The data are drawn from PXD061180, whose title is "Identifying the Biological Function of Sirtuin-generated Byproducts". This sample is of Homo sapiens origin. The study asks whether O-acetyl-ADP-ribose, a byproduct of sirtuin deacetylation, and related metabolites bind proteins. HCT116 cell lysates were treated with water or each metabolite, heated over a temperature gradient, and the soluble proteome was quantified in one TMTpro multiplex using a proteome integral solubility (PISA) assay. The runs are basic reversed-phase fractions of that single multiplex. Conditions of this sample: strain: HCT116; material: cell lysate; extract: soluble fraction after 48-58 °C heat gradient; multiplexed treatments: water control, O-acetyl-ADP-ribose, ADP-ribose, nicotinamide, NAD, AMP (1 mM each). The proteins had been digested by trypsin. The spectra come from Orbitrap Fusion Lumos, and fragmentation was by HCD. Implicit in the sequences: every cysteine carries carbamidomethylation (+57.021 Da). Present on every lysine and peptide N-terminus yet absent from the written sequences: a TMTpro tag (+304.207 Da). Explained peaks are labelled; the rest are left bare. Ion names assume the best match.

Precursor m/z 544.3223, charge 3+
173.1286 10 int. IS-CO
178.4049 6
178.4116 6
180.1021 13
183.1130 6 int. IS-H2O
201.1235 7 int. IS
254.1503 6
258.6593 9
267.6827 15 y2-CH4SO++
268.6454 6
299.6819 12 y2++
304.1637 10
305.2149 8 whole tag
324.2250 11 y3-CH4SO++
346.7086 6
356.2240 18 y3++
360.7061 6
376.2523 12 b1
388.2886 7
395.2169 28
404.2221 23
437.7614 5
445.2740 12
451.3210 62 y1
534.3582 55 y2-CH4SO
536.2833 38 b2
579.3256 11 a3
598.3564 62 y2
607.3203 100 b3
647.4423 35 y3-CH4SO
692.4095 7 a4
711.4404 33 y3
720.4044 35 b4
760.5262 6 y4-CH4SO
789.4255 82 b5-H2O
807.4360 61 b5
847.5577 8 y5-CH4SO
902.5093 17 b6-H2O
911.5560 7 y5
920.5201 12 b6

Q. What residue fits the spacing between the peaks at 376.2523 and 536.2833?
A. Spacing 160.0310 -> cysteine (C) with carbamidomethylation, residue mass 160.0306.

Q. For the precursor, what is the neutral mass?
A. Computed: 1629.945 Da. Method: (m/z − 1.00728) × 3.

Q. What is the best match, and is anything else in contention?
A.
1. ACAISILM[Oxidation]K | very strong

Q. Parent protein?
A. L-lactate dehydrogenase A chain (LDHA, P00338), residues 34 to 42.

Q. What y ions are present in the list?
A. y1, y2, y3 and y5.

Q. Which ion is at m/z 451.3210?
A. Peak m/z 451.3210 -> y1: the last residue (K), charge 1+.